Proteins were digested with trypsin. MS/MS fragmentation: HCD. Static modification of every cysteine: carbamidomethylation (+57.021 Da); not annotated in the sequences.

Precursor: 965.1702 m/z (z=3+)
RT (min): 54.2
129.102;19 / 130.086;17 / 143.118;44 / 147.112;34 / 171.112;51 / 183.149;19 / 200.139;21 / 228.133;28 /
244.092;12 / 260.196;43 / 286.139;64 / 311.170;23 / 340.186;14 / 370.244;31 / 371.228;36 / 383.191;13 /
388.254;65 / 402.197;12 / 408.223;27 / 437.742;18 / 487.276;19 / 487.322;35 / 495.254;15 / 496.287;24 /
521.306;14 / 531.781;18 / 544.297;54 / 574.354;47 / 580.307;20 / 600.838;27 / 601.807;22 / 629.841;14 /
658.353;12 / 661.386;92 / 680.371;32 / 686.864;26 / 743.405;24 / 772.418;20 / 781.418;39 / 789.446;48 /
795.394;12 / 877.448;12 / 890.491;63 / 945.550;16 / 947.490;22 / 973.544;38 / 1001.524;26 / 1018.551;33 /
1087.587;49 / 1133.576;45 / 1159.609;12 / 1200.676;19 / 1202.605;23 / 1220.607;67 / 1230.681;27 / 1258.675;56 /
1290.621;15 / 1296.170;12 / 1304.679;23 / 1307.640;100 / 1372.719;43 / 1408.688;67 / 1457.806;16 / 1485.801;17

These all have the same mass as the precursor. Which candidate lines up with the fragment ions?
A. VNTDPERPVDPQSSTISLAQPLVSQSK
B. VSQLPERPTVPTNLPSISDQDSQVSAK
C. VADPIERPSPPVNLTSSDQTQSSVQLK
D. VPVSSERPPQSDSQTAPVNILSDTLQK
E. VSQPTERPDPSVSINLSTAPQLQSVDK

C fits best. Count of matched b and y ions: 3 for A, 1 for B, 27 for C, 2 for D and 2 for E.

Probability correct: 99%
Peak annotations: 147.11 [y1+] | 260.20 [y2+] | 388.25 [y3+] | 487.32 [y4+] | 574.35 [y5+] | 661.39 [y6+] | 789.45 [y7+] | 890.49 [y8+] | 1018.55 [y9+] | 1133.58 [y10+] | 1220.61 [y11+] | 1307.64 [y12+] | 1408.69 [y13+] | 1304.68 [y24++] | 171.11 [b2+] | 286.14 [b3+] | 383.19 [b4+] | 781.42 [b7+] | 531.78 [b10++] | 1159.61 [b11+] | 580.31 [b11++] | 1258.68 [b12+] | 629.84 [b12++] | 1372.72 [b13+] | 686.86 [b13++] | 1485.80 [b14+] | 743.41 [b14++] | 129.10 [y1-H2O+] | 130.09 [y1-NH3+] | 370.24 [y3-H2O+] | 371.23 [y3-NH3+] | 772.42 [y7-NH3+] | 1001.52 [y9-NH3+] | 1202.61 [y11-H2O+] | 601.81 [y11-H2O++] | 1290.62 [y12-NH3+] | 1296.17 [y24-NH3++] | 947.49 [b9-H2O+] | 143.12 [a2+] | 1230.68 [a12+] | 1457.81 [a14+] | 200.14 [int. NL-CO] | 228.13 [int. NL] | 244.09 [int. DQ] | 311.17 [int. PVN] | 340.19 [int. PIE] | 402.20 [int. QSSV] | 408.22 [int. PPVN] | 496.29 [int. PIER] | 521.31 [int. PPVNL] | 680.37 [int. PIERPS]